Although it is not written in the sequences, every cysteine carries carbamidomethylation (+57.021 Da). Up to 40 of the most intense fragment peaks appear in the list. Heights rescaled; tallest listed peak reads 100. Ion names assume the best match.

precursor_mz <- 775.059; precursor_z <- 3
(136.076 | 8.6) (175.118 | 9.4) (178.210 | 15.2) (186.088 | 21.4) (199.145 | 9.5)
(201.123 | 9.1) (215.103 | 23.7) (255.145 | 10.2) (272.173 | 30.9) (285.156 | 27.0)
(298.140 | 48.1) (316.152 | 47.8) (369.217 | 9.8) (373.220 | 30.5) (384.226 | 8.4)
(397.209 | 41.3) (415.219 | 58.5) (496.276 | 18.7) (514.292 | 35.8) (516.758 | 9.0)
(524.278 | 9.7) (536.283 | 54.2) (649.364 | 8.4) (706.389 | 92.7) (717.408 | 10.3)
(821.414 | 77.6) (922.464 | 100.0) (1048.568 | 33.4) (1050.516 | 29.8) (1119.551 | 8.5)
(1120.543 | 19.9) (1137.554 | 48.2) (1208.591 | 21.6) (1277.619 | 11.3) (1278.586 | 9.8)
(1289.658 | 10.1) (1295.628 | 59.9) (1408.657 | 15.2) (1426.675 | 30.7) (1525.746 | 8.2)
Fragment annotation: {"y1 +R": 175.118, "y2 +P": 272.173, "y3 +T": 373.220, "y4 +Y": 536.283, "y5 +I": 649.364, "y6 +G": 706.389, "y7 +D": 821.414, "y8 +T": 922.464, "y9 +Q": 1050.516, "y10 +S": 1137.554, "y11 +A": 1208.591, "y12 +S": 1295.628, "y13 +M": 1426.675, "y14 +V": 1525.746, "b2 +VD": 215.103, "b3 +T": 316.152, "b4 +V": 415.219, "b5 +V": 514.292, "y2-NH3": 255.145, "y9-H2O 2+": 516.758, "y10-H2O": 1119.551, "y10-NH3": 1120.543, "y12-H2O": 1277.619, "y12-NH3": 1278.586, "y13-H2O": 1408.657, "b3-H2O": 298.140, "b4-H2O": 397.209, "b5-H2O": 496.276, "internal GQ": 186.088, "internal VV": 199.145, "internal TV": 201.123, "internal VGQ": 285.156, "internal VVGQ": 384.226, "Imm-Y": 136.076}
Candidate sequences:
#1 VDTVVVGQVMSASQTDGIYTPR (99%)
Chemical formula: C99H163N27O35S | Cleavages seen: 18 of 21 | Species: Trichoplusia ni | Stretches of unproven order: V1-D2, V6-Q8

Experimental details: Species in the dataset: Spodoptera frugiperda and Trichoplusia ni. Sample conditions: strain: High Five; material: cells; extract: tryptic peptides, high pH reversed-phase prefractionated; method: MaxQuant Andromeda peak list, HCD FTMS. Protein digestion was performed with trypsin. Note that fragments of known charge are reported as if singly charged.